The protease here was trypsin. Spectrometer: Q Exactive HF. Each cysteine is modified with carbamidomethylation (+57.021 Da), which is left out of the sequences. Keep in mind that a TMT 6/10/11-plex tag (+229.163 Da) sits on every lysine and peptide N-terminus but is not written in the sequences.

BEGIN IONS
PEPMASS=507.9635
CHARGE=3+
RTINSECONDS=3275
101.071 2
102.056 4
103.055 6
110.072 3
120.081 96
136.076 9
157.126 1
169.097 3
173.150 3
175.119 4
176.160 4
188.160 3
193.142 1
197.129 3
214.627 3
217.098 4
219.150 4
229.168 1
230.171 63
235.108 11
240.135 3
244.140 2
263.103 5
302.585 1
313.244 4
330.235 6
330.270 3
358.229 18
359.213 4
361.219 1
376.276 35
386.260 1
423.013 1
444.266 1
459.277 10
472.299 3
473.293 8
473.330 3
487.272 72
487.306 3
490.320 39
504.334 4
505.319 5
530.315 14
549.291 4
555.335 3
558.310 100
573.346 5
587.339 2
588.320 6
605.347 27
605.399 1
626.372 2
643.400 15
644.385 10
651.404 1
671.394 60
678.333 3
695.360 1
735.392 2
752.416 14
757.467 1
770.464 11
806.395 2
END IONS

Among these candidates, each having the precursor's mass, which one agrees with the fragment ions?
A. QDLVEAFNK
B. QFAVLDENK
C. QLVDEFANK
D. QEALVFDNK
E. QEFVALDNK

D
Count the b and y ions that match: 3 for A, 3 for B, 3 for C, 9 for D and 5 for E.

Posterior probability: 0.99
Marked peaks: b3 (558.310), imm. F (120.081), b2 (487.272), whole tag (230.171), b4 (671.394), y2 (490.320), y1 (376.276), y3 (605.347), b1 (358.229), a4 (643.400), a3 (530.315), y4 (752.416), b5 (770.464), internal-FD-CO (235.108), a2 (459.277), y2-NH3 (473.293), a1 (330.235), y3-NH3 (588.320), internal-FD (263.103), imm. E (102.056), imm. Q (101.071), y4-NH3 (735.392), y3-H2O (587.339)